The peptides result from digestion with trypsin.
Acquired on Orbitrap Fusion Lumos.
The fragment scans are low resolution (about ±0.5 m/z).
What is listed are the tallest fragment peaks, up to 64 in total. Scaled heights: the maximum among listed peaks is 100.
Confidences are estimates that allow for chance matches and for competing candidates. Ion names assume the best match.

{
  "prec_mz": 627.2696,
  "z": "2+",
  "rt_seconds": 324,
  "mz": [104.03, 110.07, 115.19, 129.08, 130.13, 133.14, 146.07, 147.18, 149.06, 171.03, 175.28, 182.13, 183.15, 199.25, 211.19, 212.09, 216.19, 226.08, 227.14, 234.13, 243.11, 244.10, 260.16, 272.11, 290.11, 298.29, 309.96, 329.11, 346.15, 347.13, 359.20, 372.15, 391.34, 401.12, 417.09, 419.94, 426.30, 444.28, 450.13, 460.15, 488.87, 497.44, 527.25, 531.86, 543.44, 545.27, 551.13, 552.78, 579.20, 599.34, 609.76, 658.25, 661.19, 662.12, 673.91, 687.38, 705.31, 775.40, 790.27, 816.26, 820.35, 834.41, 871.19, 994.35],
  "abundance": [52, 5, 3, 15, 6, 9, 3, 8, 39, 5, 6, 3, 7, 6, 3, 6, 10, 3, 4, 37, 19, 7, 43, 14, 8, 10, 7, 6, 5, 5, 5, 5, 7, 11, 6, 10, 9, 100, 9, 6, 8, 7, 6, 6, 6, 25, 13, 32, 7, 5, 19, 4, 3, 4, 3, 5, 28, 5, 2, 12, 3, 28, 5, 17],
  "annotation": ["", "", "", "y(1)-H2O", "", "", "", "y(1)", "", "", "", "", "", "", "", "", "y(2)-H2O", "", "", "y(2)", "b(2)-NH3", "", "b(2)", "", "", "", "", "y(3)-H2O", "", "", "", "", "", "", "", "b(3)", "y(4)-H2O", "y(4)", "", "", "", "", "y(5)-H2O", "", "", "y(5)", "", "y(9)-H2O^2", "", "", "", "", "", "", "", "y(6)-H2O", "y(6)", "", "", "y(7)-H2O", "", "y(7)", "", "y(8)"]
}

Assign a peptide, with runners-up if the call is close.
* MQC[Carbamidomethyl]EC[Carbamidomethyl]TPLSK (prob. 0.99)

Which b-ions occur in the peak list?
b2 and b3.

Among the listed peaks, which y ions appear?
y1, y2, y4, y5, y6, y7 and y8.